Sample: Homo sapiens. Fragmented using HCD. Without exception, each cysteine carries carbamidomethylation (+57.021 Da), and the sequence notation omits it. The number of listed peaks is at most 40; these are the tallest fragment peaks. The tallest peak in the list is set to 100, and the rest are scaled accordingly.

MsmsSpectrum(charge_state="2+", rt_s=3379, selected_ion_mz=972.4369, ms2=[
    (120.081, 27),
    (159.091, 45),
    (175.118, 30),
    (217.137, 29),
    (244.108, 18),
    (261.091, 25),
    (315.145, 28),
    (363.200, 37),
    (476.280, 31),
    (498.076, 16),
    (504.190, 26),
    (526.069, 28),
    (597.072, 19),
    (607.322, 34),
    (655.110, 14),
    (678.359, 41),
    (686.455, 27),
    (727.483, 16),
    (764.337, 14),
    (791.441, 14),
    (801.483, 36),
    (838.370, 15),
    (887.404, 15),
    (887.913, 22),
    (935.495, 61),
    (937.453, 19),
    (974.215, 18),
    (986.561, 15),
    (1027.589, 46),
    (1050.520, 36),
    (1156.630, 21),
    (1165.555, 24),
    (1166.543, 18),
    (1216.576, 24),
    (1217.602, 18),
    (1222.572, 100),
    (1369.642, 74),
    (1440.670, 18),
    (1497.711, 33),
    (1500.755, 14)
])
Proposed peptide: MEWGAFGDDGSLAMLSTR - confident, 99%
Modifications: none; Elemental formula: C83H126N22O28S2; Monoisotopic mass: 1942.8553 Da; Precursor error: +2.0 ppm; Explained intensity: 61%; Bond coverage: 14 of 17; From protein: Hexokinase-3 (HK3, P52790); Position in protein: 713-730; Taxon: Homo sapiens
Ion assignments:
* 175.118 = y1
* 363.200 = y3
* 476.280 = y4
* 607.322 = y5
* 678.359 = y6
* 791.441 = y7
* 935.495 = y9
* 1050.520 = y10
* 1165.555 = y11
* 1222.572 = y12
* 1369.642 = y13
* 1440.670 = y14
* 1497.711 = y15
* 261.091 = b2
* 504.190 = b4
* 244.108 = internal WG
* 315.145 = internal WGA
* 120.081 = F immonium
* 159.091 = W immonium